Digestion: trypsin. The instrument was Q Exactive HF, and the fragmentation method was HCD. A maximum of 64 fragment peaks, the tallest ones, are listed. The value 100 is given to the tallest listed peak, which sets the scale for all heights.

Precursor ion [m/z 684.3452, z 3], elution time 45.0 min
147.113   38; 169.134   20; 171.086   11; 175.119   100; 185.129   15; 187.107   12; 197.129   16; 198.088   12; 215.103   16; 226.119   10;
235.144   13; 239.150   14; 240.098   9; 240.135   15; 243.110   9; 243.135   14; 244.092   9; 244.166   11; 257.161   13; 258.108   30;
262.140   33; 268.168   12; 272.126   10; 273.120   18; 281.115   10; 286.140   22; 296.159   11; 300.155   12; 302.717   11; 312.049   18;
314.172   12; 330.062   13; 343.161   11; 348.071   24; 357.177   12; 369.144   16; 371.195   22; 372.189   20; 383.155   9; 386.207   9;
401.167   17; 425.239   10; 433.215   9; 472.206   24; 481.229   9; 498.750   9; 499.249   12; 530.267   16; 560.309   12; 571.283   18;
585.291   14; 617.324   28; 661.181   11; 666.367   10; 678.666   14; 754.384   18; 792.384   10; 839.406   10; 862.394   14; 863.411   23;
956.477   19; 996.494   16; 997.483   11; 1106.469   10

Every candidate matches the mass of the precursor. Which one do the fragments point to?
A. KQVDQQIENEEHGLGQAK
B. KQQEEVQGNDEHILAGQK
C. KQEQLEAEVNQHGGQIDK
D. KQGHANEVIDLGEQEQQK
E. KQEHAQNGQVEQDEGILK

Answer: C
For the b and y ions, the match counts are 3 for A, 2 for B, 12 for C, 2 for D and 3 for E.

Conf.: 0.99
Fragment matches: 147.113 y1+, 262.140 y2+, 560.309 y5+, 617.324 y6+, 754.384 y7+, 996.494 y9+, 498.750 y9++, 257.161 b2+, 386.207 b3+, 314.172 b5++, 956.477 b8+, 585.291 b10++, 243.135 y4-H2O++, 300.155 y6-H2O++, 433.215 y8-NH3++, 239.150 b2-H2O+, 240.135 b2-NH3+, 678.666 precursor-NH3+++, 243.110 int GGQ, 343.161 int EVN, 357.177 int QID, 371.195 int EQL, 499.249 int QEQL